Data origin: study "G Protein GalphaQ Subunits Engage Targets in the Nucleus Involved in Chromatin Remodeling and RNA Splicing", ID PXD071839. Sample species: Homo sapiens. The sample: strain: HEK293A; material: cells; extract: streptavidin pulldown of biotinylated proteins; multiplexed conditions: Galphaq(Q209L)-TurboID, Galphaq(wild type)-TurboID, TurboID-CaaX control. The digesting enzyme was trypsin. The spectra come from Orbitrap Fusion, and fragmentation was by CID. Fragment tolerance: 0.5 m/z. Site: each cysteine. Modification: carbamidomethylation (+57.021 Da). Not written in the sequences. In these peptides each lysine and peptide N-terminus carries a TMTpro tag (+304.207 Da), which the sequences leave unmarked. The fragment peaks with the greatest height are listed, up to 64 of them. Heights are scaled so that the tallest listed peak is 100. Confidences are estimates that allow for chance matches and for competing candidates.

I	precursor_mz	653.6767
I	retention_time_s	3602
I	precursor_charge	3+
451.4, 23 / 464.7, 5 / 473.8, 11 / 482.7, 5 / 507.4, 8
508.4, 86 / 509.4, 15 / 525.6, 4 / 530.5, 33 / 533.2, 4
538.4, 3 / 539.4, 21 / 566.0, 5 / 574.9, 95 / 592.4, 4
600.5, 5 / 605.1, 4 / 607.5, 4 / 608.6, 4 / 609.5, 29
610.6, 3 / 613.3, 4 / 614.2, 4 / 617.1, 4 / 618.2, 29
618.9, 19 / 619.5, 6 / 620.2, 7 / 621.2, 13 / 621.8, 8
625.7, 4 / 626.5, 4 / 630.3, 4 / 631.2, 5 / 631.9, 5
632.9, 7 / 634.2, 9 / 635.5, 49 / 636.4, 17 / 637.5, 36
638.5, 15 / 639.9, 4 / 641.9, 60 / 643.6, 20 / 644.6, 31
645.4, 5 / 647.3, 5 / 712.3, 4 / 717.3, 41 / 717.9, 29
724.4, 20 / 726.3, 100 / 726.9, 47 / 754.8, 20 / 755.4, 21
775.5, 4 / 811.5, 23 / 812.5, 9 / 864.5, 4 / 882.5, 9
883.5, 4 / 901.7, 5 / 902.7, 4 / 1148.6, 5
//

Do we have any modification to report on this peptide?
The answer is no.

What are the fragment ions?
451.4 = y1 | 508.4 = y2 | 637.5 = y3 | 724.4 = y4 | 811.5 = y5 | 882.5 = y6 | 482.7 = b7^2 | 539.4 = b8^2 | 1148.6 = b9 | 574.9 = b9^2 | 618.2 = b10^2 | 726.3 = b12^2 | 754.8 = b13^2 | 864.5 = y6-H2O | 473.8 = b7-H2O^2 | 530.5 = b8-H2O^2 | 609.5 = b10-H2O^2 | 509.4 = y2 13C | 638.5 = y3 13C | 812.5 = y5 13C | 883.5 = y6 13C

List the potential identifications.
HSSSSSSLASSEGK
Confidence in the match: near certain, 99%
Alternatives: n/a

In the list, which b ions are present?
b7, b8, b9, b10, b12 and b13.

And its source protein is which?
Neuron navigator 2 (NAV2, Q8IVL1), residues 632 to 645.